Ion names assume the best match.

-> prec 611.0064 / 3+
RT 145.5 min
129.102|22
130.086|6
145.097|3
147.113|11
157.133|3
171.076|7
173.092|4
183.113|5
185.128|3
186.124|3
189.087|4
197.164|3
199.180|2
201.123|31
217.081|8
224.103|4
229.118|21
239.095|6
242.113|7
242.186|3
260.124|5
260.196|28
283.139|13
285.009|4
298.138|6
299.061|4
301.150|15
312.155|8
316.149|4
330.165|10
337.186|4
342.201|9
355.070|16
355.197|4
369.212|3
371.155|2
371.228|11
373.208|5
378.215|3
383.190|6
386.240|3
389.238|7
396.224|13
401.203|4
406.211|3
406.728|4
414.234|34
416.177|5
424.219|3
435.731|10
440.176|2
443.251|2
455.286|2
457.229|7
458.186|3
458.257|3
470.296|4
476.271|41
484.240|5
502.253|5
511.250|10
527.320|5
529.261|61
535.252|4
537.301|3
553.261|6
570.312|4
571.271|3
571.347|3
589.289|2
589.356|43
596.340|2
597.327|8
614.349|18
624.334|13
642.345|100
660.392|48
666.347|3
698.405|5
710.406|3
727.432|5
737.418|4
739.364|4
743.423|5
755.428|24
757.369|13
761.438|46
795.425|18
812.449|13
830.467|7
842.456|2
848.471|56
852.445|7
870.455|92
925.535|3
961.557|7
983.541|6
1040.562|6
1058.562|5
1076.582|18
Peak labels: y1-H2O at 129.10 | y1-NH3 at 130.09 | internal TA-CO at 145.10 | y1 at 147.11 | internal AL-CO at 157.13 | internal ST-H2O at 171.08 | internal TA at 173.09 | internal LS-H2O at 183.11 | internal AL at 185.13 | internal GK at 186.12 | internal ST at 189.09 | internal LS at 201.12 | internal SE at 217.08 | internal ID at 229.12 | internal STA-H2O at 242.11 | y2-H2O at 242.19 | internal STA at 260.12 | y2 at 260.20 | b3-H2O at 283.14 | internal DLS-H2O at 298.14 | b3 at 301.15 | internal LSE-H2O at 312.16 | internal DLS at 316.15 | internal LSE at 330.17 | internal IDI at 342.20 | b7-H2O^2 at 369.21 | y3-H2O at 371.23 | internal LSTA at 373.21 | b7^2 at 378.22 | a4 at 386.24 | y3 at 389.24 | b4-H2O at 396.22 | internal ALSE at 401.20 | b4 at 414.23 | b8^2 at 435.73 | internal LSEL at 443.25 | internal IDII at 455.29 | internal DIID at 457.23 | y4-H2O at 458.26 | internal KIDI at 470.30 | y4 at 476.27 | b5-H2O at 511.25 | b5 at 529.26 | y5-H2O at 571.35 | y5 at 589.36 | a6 at 614.35 | b6-H2O at 624.33 | b6 at 642.35 | y6 at 660.39 | a7 at 727.43 | b7-H2O at 737.42 | y7-H2O at 743.42 | b7 at 755.43 | y7 at 761.44 | y8-H2O at 830.47 | a8 at 842.46 | y8 at 848.47 | b8-H2O at 852.45 | b8 at 870.46 | y9 at 961.56 | b9 at 983.54 | y10-H2O at 1058.56 | y10 at 1076.58
Candidate: DGKIDIIDLSTALSELK (confident, 99%)
Molecular formula: C80H139N19O29; Error: -0.7 ppm; Matched intensity: 84%; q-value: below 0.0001; Measured neutral mass: 1829.997 Da; Residues whose order the peaks leave open: D1-K3

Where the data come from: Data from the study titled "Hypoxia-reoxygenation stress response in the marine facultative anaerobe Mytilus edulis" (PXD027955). Material from Mytilus edulis was analysed. Sample conditions: material: digestive gland mitochondria; extract: phosphoprotein enrichment; treatment: hypoxia-reoxygenation (10 min anoxia, 15 min reoxygenation). Proteins were digested with trypsin. Which instrument? Q Exactive.